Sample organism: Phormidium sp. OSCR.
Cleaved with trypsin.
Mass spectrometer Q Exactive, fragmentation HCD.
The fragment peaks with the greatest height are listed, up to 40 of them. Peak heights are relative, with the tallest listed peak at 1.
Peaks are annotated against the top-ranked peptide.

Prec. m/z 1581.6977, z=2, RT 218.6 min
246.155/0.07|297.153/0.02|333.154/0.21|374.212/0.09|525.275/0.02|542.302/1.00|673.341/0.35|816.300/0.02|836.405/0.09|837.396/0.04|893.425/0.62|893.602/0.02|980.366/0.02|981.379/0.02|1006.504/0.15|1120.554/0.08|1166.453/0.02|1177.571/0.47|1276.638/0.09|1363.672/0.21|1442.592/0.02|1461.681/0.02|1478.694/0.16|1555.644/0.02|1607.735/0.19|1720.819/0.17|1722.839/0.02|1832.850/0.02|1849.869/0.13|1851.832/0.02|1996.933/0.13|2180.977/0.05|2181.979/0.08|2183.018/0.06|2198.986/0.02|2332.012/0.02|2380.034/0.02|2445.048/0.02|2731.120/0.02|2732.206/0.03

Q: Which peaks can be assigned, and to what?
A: 246.16 [y2]; 374.21 [y3]; 542.30 [y5]; 836.41 [y7]; 893.43 [y8]; 1006.50 [y9]; 1120.55 [y10]; 1177.57 [y11]; 1276.64 [y12]; 1363.67 [y13]; 1478.69 [y14]; 1607.74 [y15]; 1720.82 [y16]; 1849.87 [y17]; 1996.93 [y18]; 2183.02 [y19]; 333.15 [b3]; 980.37 [b10]; 1166.45 [b11]; 1555.64 [b14]; 525.28 [y5-NH3]; 1461.68 [y14-NH3]; 1832.85 [y17-NH3]; 297.15 [int. PAQ]

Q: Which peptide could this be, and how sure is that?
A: NAFVGDDGGM(ox)WFELEDSVGNIGFM(ox)PAQAR - high, 99%

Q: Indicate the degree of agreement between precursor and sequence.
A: Since the calculated m/z is 1581.7002, the error works out to -1.6 ppm.

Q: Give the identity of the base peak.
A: The signal at m/z 542.302 corresponds to y5, namely the last 5 residues (PAQAR), charge 1+.

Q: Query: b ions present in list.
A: b3, b10, b11 and b14.